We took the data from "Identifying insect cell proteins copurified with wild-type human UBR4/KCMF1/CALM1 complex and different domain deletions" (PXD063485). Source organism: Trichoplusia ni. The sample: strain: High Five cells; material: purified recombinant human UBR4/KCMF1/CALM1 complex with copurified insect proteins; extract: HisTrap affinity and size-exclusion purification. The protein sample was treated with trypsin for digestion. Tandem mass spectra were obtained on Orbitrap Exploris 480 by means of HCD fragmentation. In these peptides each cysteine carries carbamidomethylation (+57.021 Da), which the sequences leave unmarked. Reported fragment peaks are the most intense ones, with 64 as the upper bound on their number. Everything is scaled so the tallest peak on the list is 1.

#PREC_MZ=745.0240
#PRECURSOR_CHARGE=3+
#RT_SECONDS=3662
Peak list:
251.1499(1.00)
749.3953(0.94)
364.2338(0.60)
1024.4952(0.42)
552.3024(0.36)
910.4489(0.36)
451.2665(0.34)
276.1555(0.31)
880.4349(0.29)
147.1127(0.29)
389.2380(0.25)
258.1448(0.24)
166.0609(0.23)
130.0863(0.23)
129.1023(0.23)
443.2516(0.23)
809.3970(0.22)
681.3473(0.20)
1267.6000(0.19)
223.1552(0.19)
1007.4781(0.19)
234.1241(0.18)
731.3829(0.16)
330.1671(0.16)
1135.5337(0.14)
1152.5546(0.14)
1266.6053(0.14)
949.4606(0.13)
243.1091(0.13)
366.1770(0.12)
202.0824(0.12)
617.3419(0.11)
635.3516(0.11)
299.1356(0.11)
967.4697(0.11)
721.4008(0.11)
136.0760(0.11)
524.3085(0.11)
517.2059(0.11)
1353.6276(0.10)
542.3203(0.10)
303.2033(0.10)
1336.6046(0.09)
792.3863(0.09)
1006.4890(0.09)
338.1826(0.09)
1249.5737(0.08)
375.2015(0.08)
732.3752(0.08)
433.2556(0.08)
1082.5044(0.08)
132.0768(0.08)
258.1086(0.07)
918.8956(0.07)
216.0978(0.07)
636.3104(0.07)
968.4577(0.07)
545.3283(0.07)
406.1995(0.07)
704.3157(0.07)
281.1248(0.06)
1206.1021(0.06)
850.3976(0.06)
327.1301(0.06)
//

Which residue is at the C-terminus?
Lysine, written K.

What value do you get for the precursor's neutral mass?
2232.050 Da, calculated as (m/z − 1.00728) × 3.

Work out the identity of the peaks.
b2: 251.1499
b7: 749.3953
b3: 364.2338
y8: 1024.4952
y4: 552.3024
y7: 910.4489
b4: 451.2665
y2: 276.1555
b8: 880.4349
y1: 147.1127
y3: 389.2380
y2-H2O: 258.1448
y1-NH3: 130.0863
y1-H2O: 129.1023
y6: 809.3970
y5: 681.3473
y10 iso1: 1267.6000
a2: 223.1552
b7-H2O: 731.3829
y9-NH3: 1135.5337
y9: 1152.5546
y10: 1266.6053
b9-H2O: 949.4606
int(NQ): 243.1091
int(SN): 202.0824
b6-H2O: 617.3419
b6: 635.3516
int(PSN): 299.1356
b9: 967.4697
a7: 721.4008
imm. Y: 136.0760
int(PSNMS): 517.2059
y11: 1353.6276
y11-NH3: 1336.6046
y8-H2O: 1006.4890
int(HIS): 338.1826
y10-NH3: 1249.5737
b7^2+: 375.2015
b7-NH3: 732.3752
b4-H2O: 433.2556
int(QE): 258.1086
int(NT): 216.0978
int(EYL): 406.1995
b13-NH3^2+: 704.3157
int(PSN-H2O): 281.1248

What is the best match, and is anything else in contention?
LHISPSNMSNQNTQEYLEK (99%)